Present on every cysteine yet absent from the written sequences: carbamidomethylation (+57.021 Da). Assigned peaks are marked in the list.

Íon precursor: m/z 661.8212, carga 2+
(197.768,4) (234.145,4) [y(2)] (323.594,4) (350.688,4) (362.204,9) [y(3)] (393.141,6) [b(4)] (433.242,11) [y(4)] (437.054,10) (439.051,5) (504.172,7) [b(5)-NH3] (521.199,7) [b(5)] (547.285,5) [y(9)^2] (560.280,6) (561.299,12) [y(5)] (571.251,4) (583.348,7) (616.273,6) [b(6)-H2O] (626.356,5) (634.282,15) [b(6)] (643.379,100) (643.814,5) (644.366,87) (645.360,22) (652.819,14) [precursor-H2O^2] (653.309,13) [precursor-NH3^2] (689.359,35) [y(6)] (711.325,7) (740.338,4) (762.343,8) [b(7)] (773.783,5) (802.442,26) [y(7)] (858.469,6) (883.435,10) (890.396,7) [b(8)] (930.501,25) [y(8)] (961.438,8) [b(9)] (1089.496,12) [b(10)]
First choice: N[Deamidated]GGYQIQQAQSK
Assignment confidence: firm, 98%
Other possibilities: none
Modifications: deamidation on N1
Calculated monoisotopic mass: 1321.6262 Da
Mass error: +1.2 ppm
Cleavages seen: 8 of 11
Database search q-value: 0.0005
Precursor neutral mass: 1321.628 Da
Stretches of unproven order: N1-G3, S11-K12

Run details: Organism: Staphylococcus aureus. Experimental condition: strain: USA300 JE2; material: cells; medium: tryptic soy agar with 100 mM MgCl2; time: 24 h growth; extract: streptavidin enrichment of probe-labelled proteins. The protein sample was treated with trypsin for digestion. Instrument and fragmentation method: LTQ Orbitrap, CID.